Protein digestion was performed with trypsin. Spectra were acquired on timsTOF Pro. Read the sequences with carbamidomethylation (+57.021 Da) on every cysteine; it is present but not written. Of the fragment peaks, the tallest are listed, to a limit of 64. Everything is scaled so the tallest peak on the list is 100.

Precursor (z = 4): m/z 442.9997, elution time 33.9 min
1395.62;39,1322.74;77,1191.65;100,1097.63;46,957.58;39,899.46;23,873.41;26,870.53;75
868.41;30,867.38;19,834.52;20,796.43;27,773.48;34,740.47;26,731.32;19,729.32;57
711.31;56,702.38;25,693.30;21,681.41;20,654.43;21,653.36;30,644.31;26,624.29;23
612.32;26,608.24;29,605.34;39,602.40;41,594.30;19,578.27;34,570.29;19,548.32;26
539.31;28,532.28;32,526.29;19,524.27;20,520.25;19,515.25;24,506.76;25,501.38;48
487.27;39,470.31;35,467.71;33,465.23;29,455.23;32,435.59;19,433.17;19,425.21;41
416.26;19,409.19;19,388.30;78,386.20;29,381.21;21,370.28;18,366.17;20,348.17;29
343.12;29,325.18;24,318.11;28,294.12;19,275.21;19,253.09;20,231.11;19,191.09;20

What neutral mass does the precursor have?
By the relation M = (m/z − 1.00728) × 4, M is 1767.970 Da.

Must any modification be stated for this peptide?
Negative.

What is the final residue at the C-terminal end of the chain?
Lysine, symbol K.

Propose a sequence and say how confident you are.
#1 GIEFLDHSPGNTLIKK [90%]

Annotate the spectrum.
275.21 y2
370.28 y3-H2O
386.20 int GNTL
388.30 y3
501.38 y4
539.31 y10-NH3++
605.34 y11++
653.36 y12-NH3++
773.48 y7
870.53 y8
957.58 y9
1191.65 y11-H2O
1322.74 y12

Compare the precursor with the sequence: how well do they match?
The error is +10.0 ppm relative to the theoretical m/z of 442.9953.

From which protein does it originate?
Kdo domain containing protein (SAMN05444388_105263, A0A1M5P7I4), residues 150 to 165.

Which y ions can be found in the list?
y2, y3, y4, y7, y8, y9, y11 and y12.